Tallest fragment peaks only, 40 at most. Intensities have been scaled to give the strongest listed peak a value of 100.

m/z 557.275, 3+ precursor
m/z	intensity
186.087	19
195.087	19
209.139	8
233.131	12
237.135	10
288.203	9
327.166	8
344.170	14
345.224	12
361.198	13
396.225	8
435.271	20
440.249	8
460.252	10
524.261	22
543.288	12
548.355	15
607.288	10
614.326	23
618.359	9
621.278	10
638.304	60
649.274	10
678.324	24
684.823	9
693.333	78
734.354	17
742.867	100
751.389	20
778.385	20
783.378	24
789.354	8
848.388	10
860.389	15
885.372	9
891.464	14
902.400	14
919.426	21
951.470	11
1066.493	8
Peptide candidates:
#1 NAVYRDEAINYWR (very strong, 99%)
Mods: none | Calculated mass: 1668.8009 Da | Share of listed intensity explained: 60% | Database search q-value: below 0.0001 | From protein: Uncharacterized protein (CT2246, Q8KAB7) | Protein's organism: Chlorobaculum tepidum | Residues the ladder does not order: Y4-R5, W12-R13
Fragment annotation:
361.198: y2
524.261: y3
638.304: y4
751.389: y5
951.470: y7
1066.493: y8
693.333: y10++
742.867: y11++
778.385: y12++
186.087: b2
848.388: b7
919.426: b8
344.170: y2-NH3
621.278: y4-NH3
734.354: y5-NH3
684.823: y10-NH3++
902.400: b8-NH3
Probable second peptide in the scan: HVVVIGDGNVAM[Oxidation]DVAR (3+, m/z 556.62): b2 237.135, y3 345.224, b4 435.271, y4 460.252, b5 548.355, y5 607.288, y6 678.324, b9 891.464

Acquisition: organism=Chlorobaculum tepidum TLS. Recorded for this sample: material: whole cell lysate; time: 40 hours post incubation. The proteins were cleaved with trypsin. Peptides were fragmented with HCD.